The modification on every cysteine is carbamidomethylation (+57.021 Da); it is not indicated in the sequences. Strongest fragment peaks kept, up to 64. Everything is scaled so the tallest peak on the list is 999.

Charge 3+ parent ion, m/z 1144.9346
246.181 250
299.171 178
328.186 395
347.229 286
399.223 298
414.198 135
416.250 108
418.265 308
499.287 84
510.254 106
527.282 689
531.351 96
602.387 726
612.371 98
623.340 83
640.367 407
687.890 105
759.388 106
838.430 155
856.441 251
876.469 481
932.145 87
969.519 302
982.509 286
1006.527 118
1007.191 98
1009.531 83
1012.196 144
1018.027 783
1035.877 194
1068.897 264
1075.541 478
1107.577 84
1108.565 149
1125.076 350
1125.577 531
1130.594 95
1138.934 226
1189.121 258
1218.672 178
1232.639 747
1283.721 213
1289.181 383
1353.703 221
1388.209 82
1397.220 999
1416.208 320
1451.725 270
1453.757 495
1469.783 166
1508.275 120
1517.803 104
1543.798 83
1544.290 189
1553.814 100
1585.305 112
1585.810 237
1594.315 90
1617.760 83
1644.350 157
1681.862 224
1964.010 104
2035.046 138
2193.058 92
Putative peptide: LDVAQISEISKVDAPDTFERPIYAGN[+0.9840]AIATVK
How sure: 0.95
Alternative assignments: none
Mods: deamidation on N26 | Chemical formula: C153H246N38O51 | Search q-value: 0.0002 | From protein: Electron transfer flavoprotein subunit alpha (fixB, Q0KDF9) | Species: Cupriavidus necator | Precursor neutral mass: 3431.782 Da | Order taken from the database: L1-D2, P15-D16, T17-E19, P21-N26, V31-K32
Ions assigned: y2 = 246.181, y3 = 347.229, y4 = 418.265, y5 = 531.351, y6 = 602.387, y12 = 1218.672, y13^2 = 687.890, y16^2 = 876.469, y18 = 1964.010, y18^2 = 982.509, y19 = 2035.046, y19^2 = 1018.027, y20^2 = 1075.541, y21^2 = 1125.076, y22^2 = 1189.121, y23^2 = 1232.639, y24^2 = 1289.181, y25^2 = 1353.703, y26^2 = 1397.220, y27^2 = 1453.757, y28^2 = 1517.803, y29^3 = 1035.877, y30^3 = 1068.897, b3 = 328.186, b4 = 399.223, b5 = 527.282, b6 = 640.367, b8 = 856.441, b9 = 969.519, b12 = 1283.721, b14 = 1469.783, b16 = 1681.862, b26^2 = 1416.208, b27^2 = 1451.725, b28^2 = 1508.275, b29^2 = 1543.798, b30^2 = 1594.315, y26-H2O^2 = 1388.209, y29-H2O^2 = 1544.290, b5-NH3 = 510.254, b6-NH3 = 623.340, b8-H2O = 838.430, b30-H2O^2 = 1585.305, b30-NH3^2 = 1585.810, a5 = 499.287, a6 = 612.371, prec-H2O^3 = 1138.934, internal-VAQ = 299.171, internal-DVAQ = 414.198, y21^2 13C = 1125.577

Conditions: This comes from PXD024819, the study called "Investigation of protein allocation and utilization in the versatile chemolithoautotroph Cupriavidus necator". The biological source of the sample is Cupriavidus necator H16. The digest was prepared with trypsin. Fragment spectra were generated by HCD and measured on Q Exactive HF.